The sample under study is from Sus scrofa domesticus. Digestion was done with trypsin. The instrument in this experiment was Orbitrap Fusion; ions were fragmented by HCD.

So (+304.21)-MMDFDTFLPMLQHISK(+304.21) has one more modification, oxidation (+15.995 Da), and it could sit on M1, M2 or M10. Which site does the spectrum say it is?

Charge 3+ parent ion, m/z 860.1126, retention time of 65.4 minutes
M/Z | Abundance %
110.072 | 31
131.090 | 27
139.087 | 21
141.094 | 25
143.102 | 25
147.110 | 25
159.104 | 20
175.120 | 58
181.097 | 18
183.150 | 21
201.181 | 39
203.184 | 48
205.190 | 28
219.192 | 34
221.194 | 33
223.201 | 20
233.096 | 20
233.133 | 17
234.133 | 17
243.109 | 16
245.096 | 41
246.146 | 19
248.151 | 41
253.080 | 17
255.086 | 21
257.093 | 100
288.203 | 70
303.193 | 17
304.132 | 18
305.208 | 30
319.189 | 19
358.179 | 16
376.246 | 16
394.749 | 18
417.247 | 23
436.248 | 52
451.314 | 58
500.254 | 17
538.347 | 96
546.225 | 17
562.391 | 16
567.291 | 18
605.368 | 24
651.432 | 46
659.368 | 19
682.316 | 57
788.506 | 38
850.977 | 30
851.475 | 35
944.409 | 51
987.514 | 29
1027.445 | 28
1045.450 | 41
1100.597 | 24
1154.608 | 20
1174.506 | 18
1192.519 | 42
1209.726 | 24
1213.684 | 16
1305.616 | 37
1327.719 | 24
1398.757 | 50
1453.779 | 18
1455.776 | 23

The site of modification is M10; the peptide is (+304.21)-MMDFDTFLPM(+15.99)LQHISK(+304.21). The observation of b3 at 682.316, b5 at 944.409 and b7 at 1192.519 is consistent with M10 and inconsistent with M2. b1 at 436.248, b3 at 682.316 and b5 at 944.409 can be matched with the modification on M10, but not with it on M1.

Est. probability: 99%
Peak labels: {"451.31": "y1", "538.35": "y2", "651.43": "y3", "394.75": "y4^2", "436.25": "b1", "567.29": "b2", "682.32": "b3", "944.41": "b5", "1045.45": "b6", "1192.52": "b7", "1305.62": "b8", "1027.45": "b6-H2O", "1174.51": "b7-H2O", "358.18": "int LPM(+15.99)", "110.07": "imm H"}